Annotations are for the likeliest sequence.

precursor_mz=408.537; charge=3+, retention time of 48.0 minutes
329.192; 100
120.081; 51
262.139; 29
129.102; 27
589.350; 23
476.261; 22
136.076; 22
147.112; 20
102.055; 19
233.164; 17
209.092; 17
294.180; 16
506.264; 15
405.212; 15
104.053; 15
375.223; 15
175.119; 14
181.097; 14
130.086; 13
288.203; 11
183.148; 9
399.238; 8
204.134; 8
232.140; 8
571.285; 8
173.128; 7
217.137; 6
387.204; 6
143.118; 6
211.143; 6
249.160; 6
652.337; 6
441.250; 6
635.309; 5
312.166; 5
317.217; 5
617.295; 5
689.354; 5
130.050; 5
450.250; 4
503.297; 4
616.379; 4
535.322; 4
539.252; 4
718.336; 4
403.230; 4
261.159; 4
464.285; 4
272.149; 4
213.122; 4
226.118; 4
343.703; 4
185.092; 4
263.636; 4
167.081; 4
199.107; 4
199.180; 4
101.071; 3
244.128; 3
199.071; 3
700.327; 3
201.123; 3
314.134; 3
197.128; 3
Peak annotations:
| m/z | ion |
|---|---|
| 147.112 | y1+ |
| 262.139 | y2+ |
| 375.223 | y3+ |
| 506.264 | y4+ |
| 635.309 | y5+ |
| 405.212 | b3+ |
| 718.336 | b6+ |
| 539.252 | b9++ |
| 129.102 | y1-H2O+ |
| 130.086 | y1-NH3+ |
| 244.128 | y2-H2O+ |
| 617.295 | y5-H2O+ |
| 387.204 | b3-H2O+ |
| 571.285 | b5-H2O+ |
| 700.327 | b6-H2O+ |
| 314.134 | internal EPS |
| 102.055 | E immonium |
| 104.053 | M immonium |
| 120.081 | F immonium |
Candidate: KFEPSEMIDK [confident]
Molecular formula: C54H86N12O18S; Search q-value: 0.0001; Observed mass: 1222.589 Da

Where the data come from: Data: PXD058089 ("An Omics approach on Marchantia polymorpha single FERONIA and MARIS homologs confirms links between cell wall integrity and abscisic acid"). The sample derives from Marchantia polymorpha. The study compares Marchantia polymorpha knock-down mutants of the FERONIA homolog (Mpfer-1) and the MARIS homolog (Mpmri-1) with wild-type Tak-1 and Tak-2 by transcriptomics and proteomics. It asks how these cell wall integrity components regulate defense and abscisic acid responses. The sample: run type: fraction series; material: thallus with rhizoids; pooled conditions: Tak-1, Tak-2, Mpfer-1, Mpmri-1; extract: strong cation exchange fractionation; fraction: SCX fraction 7. Digestion enzyme: trypsin. Spectra were acquired by HCD fragmentation; the instrument was Q Exactive Plus.